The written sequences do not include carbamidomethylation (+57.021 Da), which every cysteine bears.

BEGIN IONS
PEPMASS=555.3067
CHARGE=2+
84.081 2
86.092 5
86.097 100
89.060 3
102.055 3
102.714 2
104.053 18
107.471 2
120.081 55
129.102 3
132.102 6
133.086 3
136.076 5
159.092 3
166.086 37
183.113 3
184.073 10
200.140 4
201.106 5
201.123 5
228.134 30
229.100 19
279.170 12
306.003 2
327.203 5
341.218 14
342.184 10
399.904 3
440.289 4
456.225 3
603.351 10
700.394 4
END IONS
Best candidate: LNIVYPMLF - 0.99
Modified residues: none; Theoretical neutral mass: 1108.5991 Da; Matched intensity: 84%; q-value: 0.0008; Neutral mass: 1108.599 Da; Cleavage: one end was not made by the enzyme; Stretches of unproven order: L1-N2, P6-M7
Annotated peaks: 86.10 [immonium L/I] | 104.05 [immonium M] | 120.08 [immonium F] | 136.08 [immonium Y] | 166.09 [y1] | 200.14 [a2] | 201.11 [int PM-CO] | 228.13 [b2] | 229.10 [int PM] | 279.17 [y2] | 327.20 [int NIV] | 341.22 [b3] | 342.18 [int PML] | 440.29 [b4] | 603.35 [b5]

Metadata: This one is from Nematostella vectensis. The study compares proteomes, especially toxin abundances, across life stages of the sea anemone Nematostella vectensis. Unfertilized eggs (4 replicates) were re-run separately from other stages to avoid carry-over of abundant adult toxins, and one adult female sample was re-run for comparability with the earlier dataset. Proteins were subjected to digestion with trypsin. Acquisition instrument: Q Exactive. Fragments with a clear isotope pattern were recalculated as singly charged ions.